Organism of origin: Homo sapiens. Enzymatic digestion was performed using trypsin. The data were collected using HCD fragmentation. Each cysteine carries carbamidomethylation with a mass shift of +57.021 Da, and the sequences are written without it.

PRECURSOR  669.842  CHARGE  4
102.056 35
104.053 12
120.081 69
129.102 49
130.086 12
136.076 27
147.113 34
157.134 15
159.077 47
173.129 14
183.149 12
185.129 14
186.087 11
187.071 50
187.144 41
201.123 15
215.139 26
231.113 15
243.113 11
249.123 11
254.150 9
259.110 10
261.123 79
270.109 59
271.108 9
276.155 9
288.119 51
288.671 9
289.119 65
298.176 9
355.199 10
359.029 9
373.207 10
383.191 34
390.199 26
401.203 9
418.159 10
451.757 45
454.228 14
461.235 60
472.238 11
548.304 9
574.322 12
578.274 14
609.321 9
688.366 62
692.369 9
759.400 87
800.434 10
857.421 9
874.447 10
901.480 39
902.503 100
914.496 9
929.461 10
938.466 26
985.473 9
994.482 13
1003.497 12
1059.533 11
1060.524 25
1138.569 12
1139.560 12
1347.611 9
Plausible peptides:
1. DATIASLEETNRTLTSDVANLANEK: 99%
Modifications: none
Cleavages seen: 14 of 24
From protein: Rho-associated protein kinase 2 (ROCK2, O75116)
Protein positions: 965-989
Residues the ladder does not order: D1-A2, L7-E8, E9-T15, S16-V18
Fragment annotation: 147.113 y1 | 276.155 y2 | 390.199 y3 | 461.235 y4 | 574.322 y5 | 688.366 y6 | 759.400 y7 | 1060.524 y10 | 938.466 y17 2+ | 1059.533 y19 2+ | 1138.569 y21 2+ | 187.071 b2 | 288.119 b3 | 401.203 b4 | 472.238 b5 | 129.102 y1-H2O | 130.086 y1-NH3 | 929.461 y17-H2O 2+ | 994.482 y18-NH3 2+ | 270.109 b3-H2O | 383.191 b4-H2O | 454.228 b5-H2O | 159.077 a2 | 373.207 a4 | 157.134 int(IA-CO) | 173.129 int(SL-CO) | 185.129 int(IA) | 186.087 int(AN) | 187.144 int(TI-CO) | 201.123 int(SL) | 215.139 int(TI) | 102.056 E immonium